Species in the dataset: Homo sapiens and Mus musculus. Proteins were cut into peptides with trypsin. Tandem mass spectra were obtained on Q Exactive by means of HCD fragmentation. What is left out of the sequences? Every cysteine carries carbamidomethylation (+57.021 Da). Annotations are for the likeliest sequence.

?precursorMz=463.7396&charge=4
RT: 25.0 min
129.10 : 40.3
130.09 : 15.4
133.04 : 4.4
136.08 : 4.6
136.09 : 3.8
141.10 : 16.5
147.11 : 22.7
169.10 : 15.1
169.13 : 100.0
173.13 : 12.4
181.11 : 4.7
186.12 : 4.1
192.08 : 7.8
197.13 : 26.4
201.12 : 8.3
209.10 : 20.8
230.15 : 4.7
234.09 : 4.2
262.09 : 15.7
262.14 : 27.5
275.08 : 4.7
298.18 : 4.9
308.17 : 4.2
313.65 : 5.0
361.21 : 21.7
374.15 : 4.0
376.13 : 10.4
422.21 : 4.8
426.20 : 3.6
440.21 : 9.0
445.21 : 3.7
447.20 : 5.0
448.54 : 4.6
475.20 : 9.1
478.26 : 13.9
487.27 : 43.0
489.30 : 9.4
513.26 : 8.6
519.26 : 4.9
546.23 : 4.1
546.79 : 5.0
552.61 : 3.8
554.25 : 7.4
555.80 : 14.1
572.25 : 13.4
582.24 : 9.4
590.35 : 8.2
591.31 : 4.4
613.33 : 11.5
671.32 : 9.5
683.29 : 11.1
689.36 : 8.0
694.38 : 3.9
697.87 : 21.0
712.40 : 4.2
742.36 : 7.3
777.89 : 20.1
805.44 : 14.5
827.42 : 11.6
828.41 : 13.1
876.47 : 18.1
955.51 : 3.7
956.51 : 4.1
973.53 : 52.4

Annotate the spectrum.
147.11: y1 +K; 262.14: y2 +D; 361.21: y3 +V; 181.11: y3++; 489.30: y4 +K; 590.35: y5 +T; 805.44: y7 +TN; 876.47: y8 +A; 973.53: y9 +P; 487.27: y9++; 555.80: y10++ +H; 591.31: y11++ +A; 697.87: y13++ +NV; 777.89: y14++ +C; 828.41: y15++ +T; 552.61: y15+++; 197.13: b2 +PV; 298.18: b3 +T; 572.25: b5 +CN; 671.32: b6 +V; 440.21: b8++ +AH; 129.10: y1-H2O; 130.09: y1-NH3; 955.51: y9-H2O; 956.51: y9-NH3; 478.26: y9-H2O++; 546.79: y10-H2O++; 689.36: y13-NH3++; 169.13: a2; 141.10: internal PA-CO; 169.10: internal PA; 173.13: internal VT-CO; 201.12: internal VT; 209.10: internal AH; 230.15: internal TK; 234.09: internal TC-CO; 262.09: internal TC; 275.08: internal CN; 308.17: internal VAH; 374.15: internal CNV; 376.13: internal TCN; 475.20: internal VTCN; 613.33: internal PATNTK; 133.04: Imm-C(cam)

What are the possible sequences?
PVTCNVAHPATNTKVDK
Match probability: 0.99

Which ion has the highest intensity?
The peak at m/z 169.13 belongs to a2, i.e. the first 2 residues (PV), charge 1+, minus CO.

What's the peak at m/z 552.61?
m/z 552.61 corresponds to y15+++, i.e. the last 15 residues (TCNVAHPATNTKVDK), charge 3+.

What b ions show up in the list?
b2, b3, b5, b6 and b8.

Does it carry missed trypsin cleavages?
Missed cleavage count: 1; located after K14.